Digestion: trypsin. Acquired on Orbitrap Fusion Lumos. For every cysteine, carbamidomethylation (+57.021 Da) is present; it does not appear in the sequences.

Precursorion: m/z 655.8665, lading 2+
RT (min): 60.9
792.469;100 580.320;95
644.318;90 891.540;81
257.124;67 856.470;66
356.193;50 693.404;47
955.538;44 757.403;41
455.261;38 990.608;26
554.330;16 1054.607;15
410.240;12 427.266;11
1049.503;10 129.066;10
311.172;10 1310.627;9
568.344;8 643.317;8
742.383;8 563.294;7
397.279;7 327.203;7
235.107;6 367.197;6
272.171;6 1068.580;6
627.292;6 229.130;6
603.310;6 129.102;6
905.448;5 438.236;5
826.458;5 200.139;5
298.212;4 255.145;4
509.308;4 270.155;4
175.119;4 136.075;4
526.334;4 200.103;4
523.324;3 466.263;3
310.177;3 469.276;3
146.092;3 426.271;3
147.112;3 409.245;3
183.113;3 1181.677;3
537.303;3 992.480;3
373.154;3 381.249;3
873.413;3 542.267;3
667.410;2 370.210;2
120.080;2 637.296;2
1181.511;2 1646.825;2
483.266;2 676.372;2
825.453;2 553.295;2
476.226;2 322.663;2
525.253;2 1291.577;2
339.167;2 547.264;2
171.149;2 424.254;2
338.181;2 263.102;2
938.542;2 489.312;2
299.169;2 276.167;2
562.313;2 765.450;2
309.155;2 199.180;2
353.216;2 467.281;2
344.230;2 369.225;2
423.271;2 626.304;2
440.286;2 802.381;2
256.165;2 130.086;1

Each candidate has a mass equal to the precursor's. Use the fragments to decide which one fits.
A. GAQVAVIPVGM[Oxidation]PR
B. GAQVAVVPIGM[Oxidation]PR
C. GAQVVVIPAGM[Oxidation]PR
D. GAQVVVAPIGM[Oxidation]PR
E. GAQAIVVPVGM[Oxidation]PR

GAQVVVIPAGM[Oxidation]PR, option C.

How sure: confident
Assigned peaks: 175.119 y1; 272.171 y2; 476.226 y4; 547.264 y5; 644.318 y6; 322.663 y6 2+; 757.403 y7; 856.470 y8; 955.538 y9; 1054.607 y10; 129.066 b2; 257.124 b3; 356.193 b4; 455.261 b5; 554.330 b6; 667.410 b7; 255.145 y2-NH3; 483.266 y5-CH4SO; 580.320 y6-CH4SO; 627.292 y6-NH3; 693.404 y7-CH4SO; 792.469 y8-CH4SO; 891.540 y9-CH4SO; 990.608 y10-CH4SO; 338.181 b4-H2O; 339.167 b4-NH3; 438.236 b5-NH3; 537.303 b6-NH3; 229.130 a3; 427.266 a5; 526.334 a6; 200.103 internal AQ; 298.212 internal VVV; 299.169 internal AQV; 327.203 internal QVV; 373.154 internal PAGM[Oxidation]; 381.249 internal VIPA; 426.271 internal QVVV